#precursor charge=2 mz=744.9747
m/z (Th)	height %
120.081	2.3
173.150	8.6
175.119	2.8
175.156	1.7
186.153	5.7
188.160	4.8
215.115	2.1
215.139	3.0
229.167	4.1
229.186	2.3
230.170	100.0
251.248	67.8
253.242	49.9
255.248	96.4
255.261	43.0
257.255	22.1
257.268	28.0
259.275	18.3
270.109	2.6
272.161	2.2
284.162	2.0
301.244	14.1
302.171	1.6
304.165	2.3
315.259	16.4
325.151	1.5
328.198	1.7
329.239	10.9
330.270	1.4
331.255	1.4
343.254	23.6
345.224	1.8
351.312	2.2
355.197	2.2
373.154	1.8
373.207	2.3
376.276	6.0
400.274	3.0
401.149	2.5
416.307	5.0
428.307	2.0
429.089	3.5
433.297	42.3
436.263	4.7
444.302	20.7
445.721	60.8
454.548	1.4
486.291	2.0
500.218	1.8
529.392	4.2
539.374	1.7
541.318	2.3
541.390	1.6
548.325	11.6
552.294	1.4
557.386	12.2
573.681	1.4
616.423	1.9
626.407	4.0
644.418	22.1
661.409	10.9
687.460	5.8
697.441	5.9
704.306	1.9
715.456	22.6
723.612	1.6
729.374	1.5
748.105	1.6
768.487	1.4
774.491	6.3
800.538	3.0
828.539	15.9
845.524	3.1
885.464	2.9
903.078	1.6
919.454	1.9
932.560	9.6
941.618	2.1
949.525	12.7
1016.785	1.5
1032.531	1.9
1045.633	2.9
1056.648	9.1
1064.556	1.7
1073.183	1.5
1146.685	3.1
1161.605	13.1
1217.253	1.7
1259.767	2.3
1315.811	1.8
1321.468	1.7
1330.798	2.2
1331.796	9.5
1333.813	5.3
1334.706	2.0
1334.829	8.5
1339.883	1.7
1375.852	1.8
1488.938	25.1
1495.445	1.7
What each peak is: 230.170 -> cleaved tag | 272.161 -> int(LSA) | 284.162 -> int(TLS-H2O) | 302.171 -> int(TLS) | 315.259 -> a1 | 343.254 -> b1 | 373.207 -> int(TLSA) | 376.276 -> y1 | 416.307 -> a2 | 433.297 -> y2 | 444.302 -> b2 | 529.392 -> a3 | 539.374 -> b3-H2O | 548.325 -> y3 | 557.386 -> b3 | 616.423 -> a4 | 626.407 -> b4-H2O | 644.418 -> b4 | 661.409 -> y4 | 687.460 -> a5 | 697.441 -> b5-H2O | 715.456 -> b5 | 774.491 -> y5 | 800.538 -> a6 | 828.539 -> b6 | 845.524 -> y6 | 932.560 -> y7 | 941.618 -> b7 | 1056.648 -> b8 | 1146.685 -> y9 | 1488.938 -> parent
Best hit: (tmt)-LTLSALIDGK(tmt) 60%; or (tmt)-LTLSALLDGK(tmt) 35%
Measured neutral mass: 1487.935 Da

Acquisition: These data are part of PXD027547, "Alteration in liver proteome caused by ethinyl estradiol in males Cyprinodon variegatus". The sample analysed here came from Cyprinodon variegatus. Conditions of this sample: run type: fraction series; material: liver; sex: male; TMT mix: 5 ethinyl estradiol 100 ng/L pools and 5 solvent control (DMSO) pools; time: 7 days exposure. The protease used was trypsin. Tandem mass spectra were obtained on LTQ Orbitrap Elite.